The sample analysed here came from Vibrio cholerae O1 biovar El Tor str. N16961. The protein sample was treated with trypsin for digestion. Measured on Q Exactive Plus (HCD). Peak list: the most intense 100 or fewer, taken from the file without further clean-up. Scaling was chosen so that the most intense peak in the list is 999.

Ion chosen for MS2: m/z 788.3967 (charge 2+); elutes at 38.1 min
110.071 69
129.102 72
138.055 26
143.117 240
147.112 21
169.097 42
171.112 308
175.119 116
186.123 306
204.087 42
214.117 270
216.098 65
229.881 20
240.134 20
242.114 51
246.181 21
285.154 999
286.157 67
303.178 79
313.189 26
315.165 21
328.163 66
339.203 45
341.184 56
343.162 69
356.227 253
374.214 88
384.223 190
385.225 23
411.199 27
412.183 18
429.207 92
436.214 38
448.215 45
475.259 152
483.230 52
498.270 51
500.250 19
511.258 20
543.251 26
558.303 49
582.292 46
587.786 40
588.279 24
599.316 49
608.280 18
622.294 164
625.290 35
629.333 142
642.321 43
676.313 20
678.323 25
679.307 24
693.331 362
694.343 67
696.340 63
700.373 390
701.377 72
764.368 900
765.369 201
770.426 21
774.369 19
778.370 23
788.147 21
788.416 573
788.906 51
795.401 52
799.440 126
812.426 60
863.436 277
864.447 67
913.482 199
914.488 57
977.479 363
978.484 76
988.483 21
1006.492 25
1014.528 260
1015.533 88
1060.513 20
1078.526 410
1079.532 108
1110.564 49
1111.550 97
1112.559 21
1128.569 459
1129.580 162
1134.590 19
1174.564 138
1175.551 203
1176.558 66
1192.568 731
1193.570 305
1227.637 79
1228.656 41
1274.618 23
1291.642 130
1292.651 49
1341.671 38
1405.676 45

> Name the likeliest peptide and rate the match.
AVNVNTNVAAM(+15.99)TAQR
Assignment confidence: 0.99
Next best: nothing close

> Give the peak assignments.
mz,ion
143.117,a2
171.112,b2
175.119,y1
186.123,int. VN-28
214.117,int. VN
216.098,int. NT
285.154,b3
286.157,b3+i
303.178,y2
315.165,int. VNT
328.163,int. NVN
356.227,a4
374.214,y3
384.223,b4
385.225,b4+i
429.207,int. NVNT
475.259,y4
498.270,b5
582.292,b6-17
587.786,y11-18^2
588.279,y11-17^2
599.316,b6
622.294,y5
629.333,y6-64
676.313,y6-17
693.331,y6
694.343,y13-18^2
700.373,y7-64
701.377,y7-64+i
764.368,y7
765.369,y7+i
795.401,b8-17
799.440,y8-64
812.426,b8
863.436,y8
864.447,y8+i
913.482,y9-64
914.488,y9-64+i
977.479,y9
978.484,y9+i
1014.528,y10-64
1015.533,y10-64+i
1060.513,y10-18
1078.526,y10
1079.532,y10+i
1128.569,y11-64
1129.580,y11-64+i
1174.564,y11-18
1175.551,y11-17
1176.558,y11-17+i
1192.568,y11
1193.570,y11+i
1227.637,y12-64
1274.618,y12-17
1291.642,y12
1292.651,y12+i
1405.676,y13

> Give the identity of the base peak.
The ion b3 gives the peak at m/z 285.154; it corresponds to the first 3 residues (AVN), charge 1+.

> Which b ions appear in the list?
b2, b3, b4, b5, b6 and b8.